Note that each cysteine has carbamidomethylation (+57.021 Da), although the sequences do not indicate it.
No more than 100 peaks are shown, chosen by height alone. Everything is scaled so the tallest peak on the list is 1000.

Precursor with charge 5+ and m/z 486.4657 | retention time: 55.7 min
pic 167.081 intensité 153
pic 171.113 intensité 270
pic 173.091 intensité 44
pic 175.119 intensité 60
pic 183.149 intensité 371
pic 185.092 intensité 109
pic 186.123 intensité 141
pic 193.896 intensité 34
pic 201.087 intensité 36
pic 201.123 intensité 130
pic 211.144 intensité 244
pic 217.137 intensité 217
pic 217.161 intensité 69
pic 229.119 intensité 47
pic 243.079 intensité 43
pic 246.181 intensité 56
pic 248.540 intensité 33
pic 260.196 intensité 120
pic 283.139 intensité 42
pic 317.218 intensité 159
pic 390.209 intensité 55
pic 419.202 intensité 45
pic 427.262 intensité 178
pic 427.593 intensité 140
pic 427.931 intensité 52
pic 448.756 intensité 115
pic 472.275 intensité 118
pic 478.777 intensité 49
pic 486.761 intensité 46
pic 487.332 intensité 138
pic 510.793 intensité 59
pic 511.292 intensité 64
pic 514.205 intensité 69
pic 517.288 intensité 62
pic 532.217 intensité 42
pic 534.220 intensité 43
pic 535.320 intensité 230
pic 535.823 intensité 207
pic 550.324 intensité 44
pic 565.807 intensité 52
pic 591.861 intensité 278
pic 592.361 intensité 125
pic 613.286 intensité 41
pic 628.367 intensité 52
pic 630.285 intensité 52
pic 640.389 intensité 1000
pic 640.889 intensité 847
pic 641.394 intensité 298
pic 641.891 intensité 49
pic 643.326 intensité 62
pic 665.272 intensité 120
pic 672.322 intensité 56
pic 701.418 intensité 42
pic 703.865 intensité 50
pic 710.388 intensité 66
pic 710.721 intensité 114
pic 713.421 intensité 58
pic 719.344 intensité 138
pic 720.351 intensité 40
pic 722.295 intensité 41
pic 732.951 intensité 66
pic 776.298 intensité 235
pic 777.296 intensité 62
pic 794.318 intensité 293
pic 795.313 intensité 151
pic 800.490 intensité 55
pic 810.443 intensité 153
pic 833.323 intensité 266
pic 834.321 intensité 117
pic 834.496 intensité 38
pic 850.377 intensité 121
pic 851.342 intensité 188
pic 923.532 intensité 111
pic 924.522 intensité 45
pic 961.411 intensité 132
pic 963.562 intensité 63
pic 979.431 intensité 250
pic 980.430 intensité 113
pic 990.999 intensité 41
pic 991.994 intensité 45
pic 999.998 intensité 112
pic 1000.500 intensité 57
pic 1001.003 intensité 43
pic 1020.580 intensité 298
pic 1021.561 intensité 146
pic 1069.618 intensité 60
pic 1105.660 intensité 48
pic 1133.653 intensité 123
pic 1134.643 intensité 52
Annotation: 171.113 -> b2, 260.196 -> y2, 317.218 -> y3, 419.202 -> int(DRF), 427.262 -> y12³⁺, 427.593 -> y12³⁺ 13C, 427.931 -> y12³⁺ 13C2, 478.777 -> y9²⁺, 517.288 -> y5, 532.217 -> int(EMDR), 535.320 -> y10²⁺, 535.823 -> y10²⁺ 13C, 591.861 -> y11²⁺, 592.361 -> y11²⁺ 13C, 628.367 -> y17³⁺, 640.389 -> y12²⁺, 640.889 -> y12²⁺ 13C, 641.394 -> y12²⁺ 13C2, 641.891 -> y12²⁺ 13C3, 710.388 -> y19³⁺, 710.721 -> y19³⁺ 13C, 713.421 -> y7, 732.951 -> y14²⁺, 1069.618 -> y10
Assignment: AVEMDRFN[Deamidated]GKPLISRPVAEGIK
Reliability: favoured
Other contenders: AVEMDR[Deamidated]FNGKPLISRPVAEGIK, outside chance
The fragments leave the site open.
Neutral mass: 2427.292 Da

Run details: The sample is from Streptococcus mutans serotype C. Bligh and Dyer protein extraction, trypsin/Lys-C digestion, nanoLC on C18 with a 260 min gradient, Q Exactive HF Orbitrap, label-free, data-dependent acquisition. Conditions of this sample: material: cytoplasmic membrane; medium: Terleckyj defined medium; genotype: srtA deletion. For digestion, trypsin was used. Analysis was carried out on Q Exactive HF.